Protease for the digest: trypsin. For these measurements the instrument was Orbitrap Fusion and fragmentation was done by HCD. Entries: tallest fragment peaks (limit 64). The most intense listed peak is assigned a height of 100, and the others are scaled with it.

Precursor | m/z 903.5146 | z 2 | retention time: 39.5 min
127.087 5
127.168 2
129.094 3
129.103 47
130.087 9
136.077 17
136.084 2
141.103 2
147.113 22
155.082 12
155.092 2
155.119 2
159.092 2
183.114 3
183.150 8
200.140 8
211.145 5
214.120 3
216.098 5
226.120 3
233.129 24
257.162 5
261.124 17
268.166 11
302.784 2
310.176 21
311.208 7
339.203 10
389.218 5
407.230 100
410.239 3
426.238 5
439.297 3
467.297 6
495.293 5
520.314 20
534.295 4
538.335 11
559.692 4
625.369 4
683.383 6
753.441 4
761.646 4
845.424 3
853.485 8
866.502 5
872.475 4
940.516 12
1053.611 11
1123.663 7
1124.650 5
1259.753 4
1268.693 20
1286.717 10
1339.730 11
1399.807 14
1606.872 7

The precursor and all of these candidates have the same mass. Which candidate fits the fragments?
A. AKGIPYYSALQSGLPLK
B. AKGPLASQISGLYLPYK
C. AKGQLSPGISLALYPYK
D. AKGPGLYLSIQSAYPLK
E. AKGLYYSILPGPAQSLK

B - AKGPLASQISGLYLPYK. Matched b and y fragment ions: 6 for A, 20 for B, 10 for C, 6 for D and 4 for E.

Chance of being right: 99%
Ions assigned: 127.087 (internal-GP-CO) | 129.103 (y1-H2O+) | 130.087 (y1-NH3+) | 136.077 (Y immonium) | 147.113 (y1+) | 155.082 (internal-GP) | 183.114 (b2-NH3+) | 183.150 (internal-PL-CO) | 200.140 (b2+) | 211.145 (internal-PL) | 216.098 (internal-SQ) | 233.129 (internal-PY-CO) | 257.162 (b3+) | 261.124 (internal-PY) | 268.166 (internal-GPL) | 310.176 (y2+) | 339.203 (internal-GPLA) | 389.218 (y3-H2O+) | 407.230 (y3+) | 467.297 (b5+) | 520.314 (y4+) | 538.335 (b6+) | 625.369 (b7+) | 683.383 (y5+) | 853.485 (y7+) | 866.502 (b9+) | 940.516 (y8+) | 1053.611 (y9+) | 1123.663 (b12+) | 1268.693 (y11+) | 1286.717 (b13+) | 1339.730 (y12+) | 1399.807 (b14+) | 1606.872 (y15+)